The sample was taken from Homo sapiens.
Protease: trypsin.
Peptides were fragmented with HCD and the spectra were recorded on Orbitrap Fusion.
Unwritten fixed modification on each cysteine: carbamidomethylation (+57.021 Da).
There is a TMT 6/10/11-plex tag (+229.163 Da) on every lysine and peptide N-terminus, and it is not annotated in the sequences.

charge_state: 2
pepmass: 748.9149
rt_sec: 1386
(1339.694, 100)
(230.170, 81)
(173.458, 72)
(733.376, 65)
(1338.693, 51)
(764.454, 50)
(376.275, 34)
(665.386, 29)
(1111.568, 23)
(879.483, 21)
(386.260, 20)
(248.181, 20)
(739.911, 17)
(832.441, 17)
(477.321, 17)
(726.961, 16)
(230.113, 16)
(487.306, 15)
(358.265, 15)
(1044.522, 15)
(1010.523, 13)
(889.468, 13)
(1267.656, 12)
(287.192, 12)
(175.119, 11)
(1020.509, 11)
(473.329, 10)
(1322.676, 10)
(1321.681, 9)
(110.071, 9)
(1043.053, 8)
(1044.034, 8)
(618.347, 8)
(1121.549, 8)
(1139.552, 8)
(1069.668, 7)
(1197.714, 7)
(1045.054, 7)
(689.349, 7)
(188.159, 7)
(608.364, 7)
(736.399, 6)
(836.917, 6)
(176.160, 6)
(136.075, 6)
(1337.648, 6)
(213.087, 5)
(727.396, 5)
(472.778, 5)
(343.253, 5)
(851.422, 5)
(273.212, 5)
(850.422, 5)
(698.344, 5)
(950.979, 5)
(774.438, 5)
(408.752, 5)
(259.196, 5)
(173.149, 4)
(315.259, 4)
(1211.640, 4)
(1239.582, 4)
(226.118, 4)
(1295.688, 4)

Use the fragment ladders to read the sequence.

With a charge of 2+, the precursor at m/z 748.9149 amounts to 1495.815 Da as a neutral molecule.

Here is the y series, read from the C-terminus and starting from water plus a proton (19.018):
y1 376.275: +357.257 = K(+229.16)
y2 477.321: +101.046 = T
y3 608.364: +131.043 = M
y4 665.386: +57.022 = G
y5 764.454: +99.068 = V
y6 879.483: +115.029 = D
y7 1010.523: +131.040 = M
y8 1111.568: +101.045 = T
Interval from the last y ion to the full peptide (MH+): 385.25 = tentatively R, or G + V, after taking off the terminal +229.16, order unknown

b ions read from the N-terminal end; the starting point is a proton (1.007):
b1 287.192: +286.185 = G with the terminal +229.16
b2 386.260: +99.068 = V
b3 487.306: +101.046 = T
b4 618.347: +131.041 = M
b5 733.376: +115.029 = D
b6 832.441: +99.065 = V
b7 889.468: +57.027 = G
b8 1020.509: +131.041 = M
b9 1121.549: +101.040 = T
The whole peptide (MH+ - H2O) lies 357.26 above the last b ion, matching K(+229.16)

The assignment is GVTMDVGMTK, and calculation gives its mass as 1495.814 Da.

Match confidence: high, 99%
Ions assigned: 230.170 tag ion, 259.196 a1, 287.192 b1, 358.265 a2, 376.275 y1, 386.260 b2, 477.321 y2, 487.306 b3, 608.364 y3, 618.347 b4, 665.386 y4, 733.376 b5, 739.911 p-H2O²⁺, 764.454 y5, 832.441 b6, 879.483 y6, 889.468 b7, 1010.523 y7, 1020.509 b8, 1111.568 y8, 1121.549 b9